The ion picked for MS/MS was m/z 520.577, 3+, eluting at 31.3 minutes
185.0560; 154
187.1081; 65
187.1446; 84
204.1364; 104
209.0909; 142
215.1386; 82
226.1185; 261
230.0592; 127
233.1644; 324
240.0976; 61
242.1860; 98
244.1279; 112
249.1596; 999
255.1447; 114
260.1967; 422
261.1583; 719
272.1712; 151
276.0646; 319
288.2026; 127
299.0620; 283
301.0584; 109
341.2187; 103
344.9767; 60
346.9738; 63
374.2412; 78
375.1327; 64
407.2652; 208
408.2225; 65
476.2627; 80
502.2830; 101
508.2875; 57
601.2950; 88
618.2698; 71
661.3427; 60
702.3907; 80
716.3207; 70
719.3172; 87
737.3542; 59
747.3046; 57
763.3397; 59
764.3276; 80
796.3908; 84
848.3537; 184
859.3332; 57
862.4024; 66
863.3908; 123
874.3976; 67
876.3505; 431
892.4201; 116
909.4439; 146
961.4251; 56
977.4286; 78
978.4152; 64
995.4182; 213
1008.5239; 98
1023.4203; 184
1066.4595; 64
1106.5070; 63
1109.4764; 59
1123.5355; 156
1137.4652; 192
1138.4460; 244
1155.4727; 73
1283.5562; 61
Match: YIC(cam)DVSREEFNK (confident, 99%)
PTMs: carbamidomethylation on C3
Calculated monoisotopic mass: 1558.7086 Da
Share of listed intensity explained: 28%
Bonds covered: 6 of 11
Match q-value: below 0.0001
Taxon: Leishmania mexicana
Neutral mass: 1558.709 Da
Assigned peaks:
y2-NH3	244.1279
a2	249.1596
y2	261.1583
int C(cam)DV	375.1327
y3	408.2225
y7-NH3	892.4201
y7	909.4439
y8	1008.5239
y9-NH3	1106.5070
y9	1123.5355
y10	1283.5562

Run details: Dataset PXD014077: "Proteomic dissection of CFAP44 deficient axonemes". The biological source of the sample is Leishmania mexicana MHOM/GT/2001/U1103. The sample: strain: MHOM/GT/2001/U1103 Cas9 T7; material: flagellar skeletons (axonemes) of promastigotes; genotype: parental (Cas9 T7); extract: detergent- and salt-insoluble flagellar skeleton fraction. The proteins had been digested by trypsin. Which instrument and fragmentation? Q Exactive and HCD.